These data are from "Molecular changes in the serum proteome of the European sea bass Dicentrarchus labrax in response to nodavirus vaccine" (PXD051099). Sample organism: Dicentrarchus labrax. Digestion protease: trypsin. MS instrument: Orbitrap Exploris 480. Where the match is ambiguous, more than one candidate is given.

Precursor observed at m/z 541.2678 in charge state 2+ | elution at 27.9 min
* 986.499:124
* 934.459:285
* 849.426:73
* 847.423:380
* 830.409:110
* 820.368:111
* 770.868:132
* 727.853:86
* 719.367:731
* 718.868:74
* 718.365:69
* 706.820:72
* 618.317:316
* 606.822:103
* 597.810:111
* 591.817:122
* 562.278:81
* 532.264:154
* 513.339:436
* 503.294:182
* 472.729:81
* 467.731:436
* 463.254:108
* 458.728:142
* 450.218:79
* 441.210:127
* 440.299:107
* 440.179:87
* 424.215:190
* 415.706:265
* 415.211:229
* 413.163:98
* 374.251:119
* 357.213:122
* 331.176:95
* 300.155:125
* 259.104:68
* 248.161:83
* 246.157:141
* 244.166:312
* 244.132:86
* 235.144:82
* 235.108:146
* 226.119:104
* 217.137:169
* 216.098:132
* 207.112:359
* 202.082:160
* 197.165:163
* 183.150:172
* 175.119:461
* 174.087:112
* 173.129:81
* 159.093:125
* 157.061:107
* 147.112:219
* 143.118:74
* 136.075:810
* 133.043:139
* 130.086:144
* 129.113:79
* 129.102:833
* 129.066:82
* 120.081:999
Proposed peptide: FSQTDEKAR
Probability: 99%
Could also be: nothing close
Molecular formula: C45H72N14O17
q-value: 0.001
Measured neutral mass: 1080.521 Da
Cleavage: one end was not made by the enzyme
Annotation:
* 986.499:124 unknown
* 934.459:285 y8
* 849.426:73 unknown
* 847.423:380 y7
* 830.409:110 y7-17
* 820.368:111 unknown
* 770.868:132 unknown
* 727.853:86 unknown
* 719.367:731 y6
* 718.868:74 unknown
* 718.365:69 unknown
* 706.820:72 unknown
* 618.317:316 y5
* 606.822:103 unknown
* 597.810:111 unknown
* 591.817:122 unknown
* 562.278:81 unknown
* 532.264:154 p-18^2+
* 513.339:436 unknown
* 503.294:182 y4
* 472.729:81 unknown
* 467.731:436 y8^2+
* 463.254:108 unknown
* 458.728:142 y8-18^2+
* 450.218:79 unknown
* 441.210:127 unknown
* 440.299:107 unknown
* 440.179:87 unknown
* 424.215:190 y7^2+
* 415.706:265 y7-17^2+
* 415.211:229 y7-18^2+
* 413.163:98 unknown
* 374.251:119 y3
* 357.213:122 unknown
* 331.176:95 unknown
* 300.155:125 unknown
* 259.104:68 unknown
* 248.161:83 unknown
* 246.157:141 y2
* 244.166:312 unknown
* 244.132:86 unknown
* 235.144:82 unknown
* 235.108:146 b2
* 226.119:104 unknown
* 217.137:169 unknown
* 216.098:132 internal SQ
* 207.112:359 a2
* 202.082:160 unknown
* 197.165:163 unknown
* 183.150:172 unknown
* 175.119:461 y1
* 174.087:112 unknown
* 173.129:81 unknown
* 159.093:125 unknown
* 157.061:107 unknown
* 147.112:219 unknown
* 143.118:74 unknown
* 136.075:810 unknown
* 133.043:139 unknown
* 130.086:144 unknown
* 129.113:79 imm R
* 129.102:833 unknown
* 129.066:82 unknown
* 120.081:999 imm F